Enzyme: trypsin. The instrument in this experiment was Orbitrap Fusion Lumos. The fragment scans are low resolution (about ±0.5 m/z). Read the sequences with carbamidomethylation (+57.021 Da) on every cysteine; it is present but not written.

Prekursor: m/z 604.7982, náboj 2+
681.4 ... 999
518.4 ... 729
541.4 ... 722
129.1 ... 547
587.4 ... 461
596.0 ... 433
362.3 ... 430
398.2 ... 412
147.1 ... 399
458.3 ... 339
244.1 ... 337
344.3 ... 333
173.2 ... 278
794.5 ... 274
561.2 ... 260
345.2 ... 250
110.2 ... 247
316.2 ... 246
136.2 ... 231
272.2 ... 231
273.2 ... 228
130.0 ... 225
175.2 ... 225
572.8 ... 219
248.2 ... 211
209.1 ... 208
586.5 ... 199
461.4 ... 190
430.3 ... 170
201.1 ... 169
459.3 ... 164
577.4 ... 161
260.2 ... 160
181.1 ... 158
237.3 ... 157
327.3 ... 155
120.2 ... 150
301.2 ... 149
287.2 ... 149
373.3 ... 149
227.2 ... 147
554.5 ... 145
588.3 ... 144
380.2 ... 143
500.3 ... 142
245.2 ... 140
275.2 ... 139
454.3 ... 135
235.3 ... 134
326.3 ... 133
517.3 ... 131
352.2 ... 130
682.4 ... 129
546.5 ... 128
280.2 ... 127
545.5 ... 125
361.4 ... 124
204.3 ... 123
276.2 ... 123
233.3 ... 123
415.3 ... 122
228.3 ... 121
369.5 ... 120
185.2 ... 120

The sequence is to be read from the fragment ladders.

The precursor ion at m/z 604.7982 carries charge 2+, so its neutral mass is 1207.582 Da.

The y series is read from the C-terminus and starts from water plus a proton (19.018):
y1 147.1: +128.1 = K/Q
y2 248.2: +101.1 = T
y3 362.3: +114.1 = N
y4 461.4: +99.1 = V
y5 518.4: +57.0 = G
y6 681.4: +163.0 = Y
y7 794.5: +113.1 = L/I
From the final y ion to the full peptide (MH+): 414.1 = an unread stretch

b-ion series, N-terminus onward, starting at 1.007 (a proton):
b? 129.1: +128.1 = a gap consistent with K/Q, or A + G
b? 244.1: +115.0 = D
b? 301.2: +57.1 = G
b? 415.3: +114.1 = N

Combined: [128.1]DGNLYGVNT(K/Q). These steps give only the mass of each gap. Read L as L or I.

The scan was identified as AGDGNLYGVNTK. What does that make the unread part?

AG weighs 128.059, for the gap of 128.1.
Total: 1207.583 Da calculated, 1207.582 Da from the precursor.

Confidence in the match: confident
Annotated peaks: 129.1 (b2), 136.2 (Imm-Y), 147.1 (y1), 244.1 (b3), 248.2 (y2), 301.2 (b4), 344.3 (y3-18), 362.3 (y3), 398.2 (b5-17 or y7^2), 415.3 (b5), 461.4 (y4), 518.4 (y5), 596.0 (precursor-18^2), 681.4 (y6), 682.4 (y6 13C), 794.5 (y7)